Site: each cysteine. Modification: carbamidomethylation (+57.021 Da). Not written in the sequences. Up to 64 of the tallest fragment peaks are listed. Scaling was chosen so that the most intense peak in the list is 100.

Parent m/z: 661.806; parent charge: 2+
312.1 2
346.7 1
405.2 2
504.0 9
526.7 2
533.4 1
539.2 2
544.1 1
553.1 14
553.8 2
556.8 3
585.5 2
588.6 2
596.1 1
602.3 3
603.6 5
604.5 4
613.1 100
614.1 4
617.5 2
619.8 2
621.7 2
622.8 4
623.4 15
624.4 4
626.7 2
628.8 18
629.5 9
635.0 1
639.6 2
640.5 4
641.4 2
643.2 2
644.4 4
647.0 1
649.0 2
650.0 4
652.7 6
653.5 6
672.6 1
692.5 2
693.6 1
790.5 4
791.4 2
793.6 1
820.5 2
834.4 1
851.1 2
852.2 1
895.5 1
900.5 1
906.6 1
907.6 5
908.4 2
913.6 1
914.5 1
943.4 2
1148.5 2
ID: FAWQS(+79.97)PTIHR (firm, 99%)
Modified residues: phosphorylation on S5 | Chemical formula: C58H84N17O17P | Theoretical neutral mass: 1321.5969 Da | Share of listed intensity explained: 57% | Cleavages seen: 5 of 9 | From protein: Sorbin and SH3 domain containing 1 (Sorbs1, A0A668KLG2) | Protein positions: 53-62 | Taxon: Mus musculus | Measured neutral mass: 1321.597 Da | Order taken from the database: W3-Q4, P6-H9
Identified fragments: 504.0 = y8-H3PO4 2+, 553.1 = y8 2+, 588.6 = y9 2+, 602.3 = b5-H3PO4, 613.1 = p-H3PO4 2+, 623.4 = y5, 624.4 = y5 isotope, 692.5 = y6-H3PO4, 693.6 = y6-H3PO4 isotope, 790.5 = y6, 791.4 = y6 isotope, 820.5 = y7-H3PO4, 1148.5 = b9

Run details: Organism(s): Mus musculus. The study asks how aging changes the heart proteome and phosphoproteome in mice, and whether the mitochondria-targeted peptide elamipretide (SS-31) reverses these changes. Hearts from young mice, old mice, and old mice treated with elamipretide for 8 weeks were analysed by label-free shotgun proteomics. Experimental condition: material: heart; extract: phosphopeptide enrichment (Fe-IMAC); method: LTQ Orbitrap Velos, CID ion trap MS/MS. Proteolysis was carried out with trypsin. Dissociation method: CID. Low-resolution MS/MS; allow 0.5 m/z on fragment masses.